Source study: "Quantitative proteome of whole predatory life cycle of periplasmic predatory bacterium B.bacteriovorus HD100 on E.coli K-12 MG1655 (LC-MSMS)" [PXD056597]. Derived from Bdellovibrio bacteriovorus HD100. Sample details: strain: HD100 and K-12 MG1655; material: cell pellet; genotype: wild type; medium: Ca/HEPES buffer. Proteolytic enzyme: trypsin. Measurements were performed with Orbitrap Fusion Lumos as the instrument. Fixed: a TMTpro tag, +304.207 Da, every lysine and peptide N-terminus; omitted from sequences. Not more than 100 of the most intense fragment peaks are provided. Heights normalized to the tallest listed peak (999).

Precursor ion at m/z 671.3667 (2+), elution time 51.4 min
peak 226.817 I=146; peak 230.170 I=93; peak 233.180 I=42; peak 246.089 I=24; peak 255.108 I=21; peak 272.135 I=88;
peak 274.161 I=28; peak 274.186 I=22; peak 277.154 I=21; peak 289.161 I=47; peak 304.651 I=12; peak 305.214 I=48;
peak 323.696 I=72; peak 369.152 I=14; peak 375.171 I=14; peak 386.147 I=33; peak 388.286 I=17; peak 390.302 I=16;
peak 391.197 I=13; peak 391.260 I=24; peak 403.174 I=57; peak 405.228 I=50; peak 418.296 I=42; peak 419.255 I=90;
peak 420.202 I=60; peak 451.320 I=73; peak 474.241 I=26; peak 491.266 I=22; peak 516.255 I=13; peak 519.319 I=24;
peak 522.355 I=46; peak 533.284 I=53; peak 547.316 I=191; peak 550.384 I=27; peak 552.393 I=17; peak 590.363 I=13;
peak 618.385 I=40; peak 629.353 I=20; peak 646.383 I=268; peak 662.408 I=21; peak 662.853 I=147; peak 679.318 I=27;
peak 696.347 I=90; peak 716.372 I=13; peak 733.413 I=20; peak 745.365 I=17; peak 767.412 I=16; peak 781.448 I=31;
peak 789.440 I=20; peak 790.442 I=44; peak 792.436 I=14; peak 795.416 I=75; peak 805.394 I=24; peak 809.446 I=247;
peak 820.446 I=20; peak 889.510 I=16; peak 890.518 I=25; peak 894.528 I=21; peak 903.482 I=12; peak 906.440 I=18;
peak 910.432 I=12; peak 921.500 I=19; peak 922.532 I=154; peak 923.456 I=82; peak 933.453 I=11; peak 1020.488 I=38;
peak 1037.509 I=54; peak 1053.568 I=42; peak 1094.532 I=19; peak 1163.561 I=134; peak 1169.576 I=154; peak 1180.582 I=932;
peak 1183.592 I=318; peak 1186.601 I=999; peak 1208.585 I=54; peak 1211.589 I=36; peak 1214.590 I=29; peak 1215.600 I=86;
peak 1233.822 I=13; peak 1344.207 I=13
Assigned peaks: 289.161 is y2 +NR, 420.202 is y3 +M, 533.284 is y4 +L, 696.347 is y5 +Y, 795.416 is y6 +V, 419.255 is b1 +N, 547.316 is b2 +Q, 646.383 is b3 +V, 809.446 is b4 +Y, 922.532 is b5 +L, 1053.568 is b6 +M, 272.135 is y2-NH3, 403.174 is y3-NH3, 516.255 is y4-NH3, 679.318 is y5-NH3, 906.440 is y7-NH3, 629.353 is b3-NH3, 391.260 is a1, 519.319 is a2, 618.385 is a3, 781.448 is a4, 662.853 is parent-NH3 2+, 391.197 is internal QVY, 305.214 is cleaved tag
Candidate sequences: {"NQVYLMNR": 0.99}
Modifications: only the fixed ones
Formula: C52[13C]7H97N15[15N]2O16S
Theoretical neutral mass: 1340.7195 Da
Share of listed intensity explained: 31%
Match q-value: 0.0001
Protein: Alpha-beta hydrolase superfamily protein (Bd0201, Q6MR93)
Position in protein: 183-190
Neutral mass: 1340.719 Da
Residues the ladder does not order: N7-R8